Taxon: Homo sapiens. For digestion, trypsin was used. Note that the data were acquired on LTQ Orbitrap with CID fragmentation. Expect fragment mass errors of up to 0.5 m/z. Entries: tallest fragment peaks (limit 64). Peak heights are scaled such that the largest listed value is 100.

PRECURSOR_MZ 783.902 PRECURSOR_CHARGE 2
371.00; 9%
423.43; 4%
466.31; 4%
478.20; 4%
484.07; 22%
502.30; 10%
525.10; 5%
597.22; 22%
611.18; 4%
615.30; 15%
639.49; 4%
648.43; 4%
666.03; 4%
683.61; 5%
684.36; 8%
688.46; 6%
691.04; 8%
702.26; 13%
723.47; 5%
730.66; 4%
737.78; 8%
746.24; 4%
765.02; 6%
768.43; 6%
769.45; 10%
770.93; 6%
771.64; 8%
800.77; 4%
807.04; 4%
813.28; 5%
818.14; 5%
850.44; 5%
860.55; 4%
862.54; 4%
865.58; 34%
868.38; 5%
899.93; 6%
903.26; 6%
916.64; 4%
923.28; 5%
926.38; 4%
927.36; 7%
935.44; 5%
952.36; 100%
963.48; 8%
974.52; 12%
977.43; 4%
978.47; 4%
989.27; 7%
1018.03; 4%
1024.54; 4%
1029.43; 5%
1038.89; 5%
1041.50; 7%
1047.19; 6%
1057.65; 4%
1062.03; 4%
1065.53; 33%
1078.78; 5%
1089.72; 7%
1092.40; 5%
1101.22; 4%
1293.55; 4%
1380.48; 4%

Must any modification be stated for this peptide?
No, there is none to report.

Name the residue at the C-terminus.
K, lysine.

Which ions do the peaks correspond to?
768.43: y6+
865.58: y7+ +P
952.36: y8+ +S
1065.53: y9+ +L
1293.55: y11+ +DI
502.30: b5+
615.30: b6+ +L
702.26: b7+ +S
1041.50: b10+ +PLE
935.44: y8-NH3+
371.00: b4-H2O+
484.07: b5-H2O+
597.22: b6-H2O+
684.36: b7-H2O+

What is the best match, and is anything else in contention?
SVSDILSPLEESYK [almost certain, 99%]

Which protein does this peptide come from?
Homeobox protein Nkx-2.1 (NKX2-1, P43699), residues 12 to 25.